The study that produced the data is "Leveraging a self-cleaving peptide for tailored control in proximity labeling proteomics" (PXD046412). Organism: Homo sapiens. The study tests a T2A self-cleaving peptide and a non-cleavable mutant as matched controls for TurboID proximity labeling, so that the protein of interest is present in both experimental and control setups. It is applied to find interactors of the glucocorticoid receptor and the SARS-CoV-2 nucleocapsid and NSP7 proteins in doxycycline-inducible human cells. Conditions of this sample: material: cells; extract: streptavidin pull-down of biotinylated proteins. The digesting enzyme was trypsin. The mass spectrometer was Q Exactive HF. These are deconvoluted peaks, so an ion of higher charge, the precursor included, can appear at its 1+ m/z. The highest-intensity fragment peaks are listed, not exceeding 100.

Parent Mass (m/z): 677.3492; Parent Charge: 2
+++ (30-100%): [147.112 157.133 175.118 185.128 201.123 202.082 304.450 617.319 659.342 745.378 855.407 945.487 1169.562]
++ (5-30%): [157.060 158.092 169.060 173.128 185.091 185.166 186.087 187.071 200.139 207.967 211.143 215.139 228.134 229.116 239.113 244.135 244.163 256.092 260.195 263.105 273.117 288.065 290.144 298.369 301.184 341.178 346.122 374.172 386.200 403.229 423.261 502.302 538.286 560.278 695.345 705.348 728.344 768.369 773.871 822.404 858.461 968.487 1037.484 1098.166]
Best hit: LASNLSTEDYIK
Est. probability: 99%
Mods: none; Theoretical neutral mass: 1352.6824 Da; Mass error: +1.1 ppm; Share of listed intensity explained: 35%; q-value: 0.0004; Source protein: THO complex subunit 2 (THOC2, Q8NI27); Position in protein: 784-795; Peptide ends: one end was not made by the enzyme
Fragment annotation:
- 147.112: y1
- 157.133: a2
- 185.128: b2
- 244.163: a3
- 260.195: y2
- 273.117: ASN internal
- 346.122: TED internal
- 386.200: b4
- 423.261: y3
- 538.286: y4
- 768.369: y6
- 855.407: y7
- 968.487: y8
- 1169.562: y10